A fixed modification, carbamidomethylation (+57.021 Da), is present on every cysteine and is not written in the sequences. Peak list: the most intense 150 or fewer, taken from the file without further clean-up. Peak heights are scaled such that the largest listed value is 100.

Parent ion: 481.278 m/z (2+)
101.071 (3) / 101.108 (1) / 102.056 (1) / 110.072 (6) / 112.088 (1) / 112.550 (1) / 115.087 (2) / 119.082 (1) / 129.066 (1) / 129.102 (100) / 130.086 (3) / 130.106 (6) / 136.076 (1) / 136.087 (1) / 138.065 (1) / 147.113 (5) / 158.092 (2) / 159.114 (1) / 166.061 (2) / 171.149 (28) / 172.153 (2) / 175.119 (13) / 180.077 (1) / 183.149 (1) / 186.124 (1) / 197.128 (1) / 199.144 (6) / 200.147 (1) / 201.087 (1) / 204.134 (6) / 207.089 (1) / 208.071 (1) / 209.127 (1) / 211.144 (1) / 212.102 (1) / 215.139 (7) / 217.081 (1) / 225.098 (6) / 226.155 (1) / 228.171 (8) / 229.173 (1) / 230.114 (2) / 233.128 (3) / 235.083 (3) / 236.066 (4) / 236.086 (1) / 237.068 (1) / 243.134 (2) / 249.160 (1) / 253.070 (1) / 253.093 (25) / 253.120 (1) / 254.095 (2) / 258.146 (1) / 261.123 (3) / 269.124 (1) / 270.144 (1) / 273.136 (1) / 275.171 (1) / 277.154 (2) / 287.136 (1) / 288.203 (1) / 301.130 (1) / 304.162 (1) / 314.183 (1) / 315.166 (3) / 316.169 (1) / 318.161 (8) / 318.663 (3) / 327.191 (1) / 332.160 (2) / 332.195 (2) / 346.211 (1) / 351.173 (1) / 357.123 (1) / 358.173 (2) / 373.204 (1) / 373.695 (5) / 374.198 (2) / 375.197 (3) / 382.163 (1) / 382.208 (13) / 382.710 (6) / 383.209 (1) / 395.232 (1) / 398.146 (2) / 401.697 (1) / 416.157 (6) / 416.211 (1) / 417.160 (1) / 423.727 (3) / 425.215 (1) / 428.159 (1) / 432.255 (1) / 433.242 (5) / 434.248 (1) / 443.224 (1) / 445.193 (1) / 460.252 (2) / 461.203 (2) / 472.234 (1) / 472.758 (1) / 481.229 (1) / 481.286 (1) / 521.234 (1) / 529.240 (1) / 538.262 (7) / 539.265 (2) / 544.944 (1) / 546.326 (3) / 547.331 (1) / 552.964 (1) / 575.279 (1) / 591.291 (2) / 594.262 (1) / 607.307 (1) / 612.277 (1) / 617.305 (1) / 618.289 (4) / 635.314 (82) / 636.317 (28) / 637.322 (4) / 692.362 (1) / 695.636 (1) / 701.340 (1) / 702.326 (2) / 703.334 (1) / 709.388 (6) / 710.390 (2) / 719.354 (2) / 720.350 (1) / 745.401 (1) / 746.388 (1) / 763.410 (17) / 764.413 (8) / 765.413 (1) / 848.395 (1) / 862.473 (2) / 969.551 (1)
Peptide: VVKPYAER
How sure: 99%
Theoretical neutral mass: 960.5393 Da; Share of listed intensity explained: 51%; Bond coverage: 7 of 7; Neutral mass: 960.541 Da
Peak labels: 175.119 is y1+; 304.162 is y2+; 375.197 is y3+; 538.262 is y4+; 635.314 is y5+; 318.161 is y5++; 763.410 is y6+; 382.208 is y6++; 862.473 is y7+; 199.144 is b2+; 158.092 is y1-NH3+; 287.136 is y2-NH3+; 358.173 is y3-NH3+; 521.234 is y4-NH3+; 261.123 is y4-NH3++; 617.305 is y5-H2O+; 618.289 is y5-NH3+; 745.401 is y6-H2O+; 746.388 is y6-NH3+; 373.204 is y6-H2O++; 373.695 is y6-NH3++; 204.134 is b4-NH3++; 171.149 is a2+; 201.087 is internal AE; 226.155 is internal KP; 228.171 is internal VK; 332.160 is internal PYA; 460.252 is internal KPYA; 461.203 is internal PYAE; 101.108 is imm. K; 102.056 is imm. E; 112.088 is imm. R-NH3; 136.076 is imm. Y; 172.153 is a2+ 13C; 200.147 is b2+ 13C; 229.173 is internal VK 13C; 318.663 is y5++ 13C; 374.198 is y6-NH3++ 13C; 382.710 is y6++ 13C; 383.209 is y6++ 13C2; 539.265 is y4+ 13C; 636.317 is y5+ 13C; 637.322 is y5+ 13C2; 764.413 is y6+ 13C; 765.413 is y6+ 13C2
Another precursor seems to contribute: DHYLTQGK (2+), giving 147.113 is y1+; 253.093 is b2+; 332.195 is y3+; 416.157 is b3+; 433.242 is y4+; 529.240 is b4+; 546.326 is y5+; 709.388 is y6+

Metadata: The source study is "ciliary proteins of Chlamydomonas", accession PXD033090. The biological material was derived from Chlamydomonas reinhardtii. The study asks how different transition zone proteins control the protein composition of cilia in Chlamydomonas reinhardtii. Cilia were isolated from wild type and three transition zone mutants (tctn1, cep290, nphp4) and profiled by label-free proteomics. Experimental condition: strain: 21gr (CC-1690, mt+); genotype: wild type; material: cilia. enzyme=trypsin. These are HCD spectra acquired on Q Exactive HF.